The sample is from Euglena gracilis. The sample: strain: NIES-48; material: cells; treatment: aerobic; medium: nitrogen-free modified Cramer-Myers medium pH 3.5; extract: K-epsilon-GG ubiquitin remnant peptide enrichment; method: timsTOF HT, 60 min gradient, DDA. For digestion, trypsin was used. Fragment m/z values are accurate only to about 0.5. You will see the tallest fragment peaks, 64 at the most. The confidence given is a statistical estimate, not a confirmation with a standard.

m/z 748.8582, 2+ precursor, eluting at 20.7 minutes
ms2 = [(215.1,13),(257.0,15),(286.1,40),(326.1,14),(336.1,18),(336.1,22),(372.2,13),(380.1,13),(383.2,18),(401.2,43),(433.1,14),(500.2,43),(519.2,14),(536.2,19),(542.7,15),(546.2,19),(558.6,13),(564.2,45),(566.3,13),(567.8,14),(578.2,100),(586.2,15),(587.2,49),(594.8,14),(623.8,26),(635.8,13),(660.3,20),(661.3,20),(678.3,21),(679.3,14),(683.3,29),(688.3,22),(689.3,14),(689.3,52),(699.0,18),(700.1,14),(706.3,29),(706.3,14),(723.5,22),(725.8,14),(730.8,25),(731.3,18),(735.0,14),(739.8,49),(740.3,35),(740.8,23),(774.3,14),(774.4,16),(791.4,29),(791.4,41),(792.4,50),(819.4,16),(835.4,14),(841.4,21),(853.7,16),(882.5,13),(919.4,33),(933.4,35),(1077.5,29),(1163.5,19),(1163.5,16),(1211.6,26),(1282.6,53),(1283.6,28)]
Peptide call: TLADYNIQK[+114.0429]EST
Confidence: 0.99
Next best: -
Mods: a diglycine remnant of ubiquitin on K9; Chemical formula: C63H101N17O25; Theoretical neutral mass: 1495.7155 Da; Precursor mass error: -9.1 ppm; Cleavages seen: 8 of 11; Neutral mass: 1495.702 Da; Peptide ends: one end was not made by the enzyme; Order not fixed by the main ion series: T1-L2, E10-T12
Marked peaks: y4 at 578.2, y10 at 1282.6, prec-H2O++ at 739.8, b5 at 564.2, b4 at 401.2, b7 at 791.4, b3 at 286.1, y7 at 933.4, b8 at 919.4, y5 at 706.3, y10 iso1 at 1283.6, y9 at 1211.6, y3 at 336.1, y5-H2O at 688.3, b6 at 678.3, b6-H2O at 660.3, b5-H2O at 546.2, a5 at 536.2, b4-H2O at 383.2, y6 at 819.4, b7-NH3 at 774.4, b2 at 215.1